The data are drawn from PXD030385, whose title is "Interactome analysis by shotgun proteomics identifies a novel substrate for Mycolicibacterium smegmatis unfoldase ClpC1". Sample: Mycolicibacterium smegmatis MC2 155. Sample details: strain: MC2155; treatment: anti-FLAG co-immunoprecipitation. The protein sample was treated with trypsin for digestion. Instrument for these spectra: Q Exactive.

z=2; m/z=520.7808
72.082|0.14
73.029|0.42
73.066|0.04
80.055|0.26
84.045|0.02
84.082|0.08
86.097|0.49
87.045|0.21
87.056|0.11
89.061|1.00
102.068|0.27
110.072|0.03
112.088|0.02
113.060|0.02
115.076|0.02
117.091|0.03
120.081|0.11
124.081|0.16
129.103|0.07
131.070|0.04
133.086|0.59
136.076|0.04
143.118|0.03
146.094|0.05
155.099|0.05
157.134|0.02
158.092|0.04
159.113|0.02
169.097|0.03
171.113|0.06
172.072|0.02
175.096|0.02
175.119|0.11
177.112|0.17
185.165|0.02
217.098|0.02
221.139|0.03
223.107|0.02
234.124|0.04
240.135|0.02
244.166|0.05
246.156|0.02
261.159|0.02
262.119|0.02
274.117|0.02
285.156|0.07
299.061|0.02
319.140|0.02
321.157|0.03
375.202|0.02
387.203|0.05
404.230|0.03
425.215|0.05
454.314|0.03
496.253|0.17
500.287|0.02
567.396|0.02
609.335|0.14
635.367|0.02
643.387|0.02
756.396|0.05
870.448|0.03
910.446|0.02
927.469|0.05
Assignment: LGNFLASYR [99%]
Modifications: none
Molecular formula: C48H73N13O13
Mass error: +1.9 ppm
Share of listed intensity explained: 27%
Bond coverage: 7 of 8
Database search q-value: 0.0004
Measured neutral mass: 1039.547 Da
Annotated peaks: 175.12 = y1; 425.22 = y3; 496.25 = y4; 609.34 = y5; 870.45 = y7; 927.47 = y8; 171.11 = b2; 285.16 = b3; 158.09 = y1-NH3; 321.16 = y2-NH3; 910.45 = y8-NH3; 143.12 = a2; 319.14 = GNF internal; 375.20 = NFL internal; 86.10 = imm(L/I); 87.06 = imm(N); 112.09 = imm(R-NH3); 120.08 = imm(F); 136.08 = imm(Y)